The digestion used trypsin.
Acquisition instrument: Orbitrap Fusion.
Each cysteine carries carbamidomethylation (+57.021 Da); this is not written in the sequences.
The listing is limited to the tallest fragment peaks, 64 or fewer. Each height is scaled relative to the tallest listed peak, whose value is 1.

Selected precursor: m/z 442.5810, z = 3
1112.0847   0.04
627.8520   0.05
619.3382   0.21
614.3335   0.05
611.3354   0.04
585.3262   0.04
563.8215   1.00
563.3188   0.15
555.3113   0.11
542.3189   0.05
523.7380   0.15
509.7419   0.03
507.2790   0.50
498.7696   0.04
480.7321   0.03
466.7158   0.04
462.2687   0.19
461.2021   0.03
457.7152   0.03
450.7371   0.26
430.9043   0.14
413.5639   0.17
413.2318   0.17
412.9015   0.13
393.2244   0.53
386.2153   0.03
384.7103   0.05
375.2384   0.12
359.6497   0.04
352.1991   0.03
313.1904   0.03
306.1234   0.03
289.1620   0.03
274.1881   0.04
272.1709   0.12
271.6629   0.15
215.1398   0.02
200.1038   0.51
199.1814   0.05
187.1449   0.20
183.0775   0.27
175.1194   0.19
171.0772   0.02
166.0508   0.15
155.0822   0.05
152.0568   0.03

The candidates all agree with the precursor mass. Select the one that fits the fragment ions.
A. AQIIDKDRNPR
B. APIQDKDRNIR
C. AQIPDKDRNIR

Which one? A, AQIIDKDRNPR. Number of matched b and y ions: 12 for A, 2 for B and 6 for C.

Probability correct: 0.99
Assigned peaks: y1 175.12 | b2-NH3 183.08 | b2 200.10 | y4++ 271.66 | y2 272.17 | b3 313.19 | y6-NH3++ 384.71 | y3 386.22 | y6++ 393.22 | y7++ 450.74 | y8-NH3++ 498.77 | y8++ 507.28 | y4 542.32 | y9-NH3++ 555.31 | y9++ 563.82 | y10-NH3++ 619.34 | y10++ 627.85